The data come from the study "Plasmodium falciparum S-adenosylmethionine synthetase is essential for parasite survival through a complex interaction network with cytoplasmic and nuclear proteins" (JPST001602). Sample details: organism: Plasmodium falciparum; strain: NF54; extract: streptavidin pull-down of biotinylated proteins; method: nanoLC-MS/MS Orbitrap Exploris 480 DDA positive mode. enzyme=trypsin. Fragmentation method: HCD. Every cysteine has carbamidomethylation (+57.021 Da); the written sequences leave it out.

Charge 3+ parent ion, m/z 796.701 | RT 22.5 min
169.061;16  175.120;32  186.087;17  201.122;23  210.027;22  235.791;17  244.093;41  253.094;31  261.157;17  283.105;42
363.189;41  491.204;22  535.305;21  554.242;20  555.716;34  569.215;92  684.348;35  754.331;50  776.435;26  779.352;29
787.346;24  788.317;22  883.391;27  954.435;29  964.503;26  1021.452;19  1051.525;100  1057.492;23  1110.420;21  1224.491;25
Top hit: HNAMDPSNNENISSTSLNVSEK
ID confidence: 90%
Modifications: none
Elemental formula: C95H154N30O40S
Calculated mass: 2387.0659 Da
Observed mass: 2387.081 Da
Order not shown by the fragments: H1-D5, P6-N9, S14-V19, S20-K22
Peak annotations:
169.061;16 [unknown]  175.120;32 [unknown]  186.087;17 [unknown]  201.122;23 [unknown]  210.027;22 [unknown]  235.791;17 [unknown]  244.093;41 [unknown]  253.094;31 [unknown]  261.157;17 [unknown]  283.105;42 [unknown]
363.189;41 [y_3+]  491.204;22 [b_9++]  535.305;21 [unknown]  554.242;20 [unknown]  555.716;34 [b_10++]  569.215;92 [b_5+]  684.348;35 [unknown]  754.331;50 [unknown]  776.435;26 [unknown]  779.352;29 [unknown]
787.346;24 [unknown]  788.317;22 [unknown]  883.391;27 [unknown]  954.435;29 [unknown]  964.503;26 [y_9+]  1021.452;19 [unknown]  1051.525;100 [y_10+]  1057.492;23 [unknown]  1110.420;21 [b_10+]  1224.491;25 [b_11+]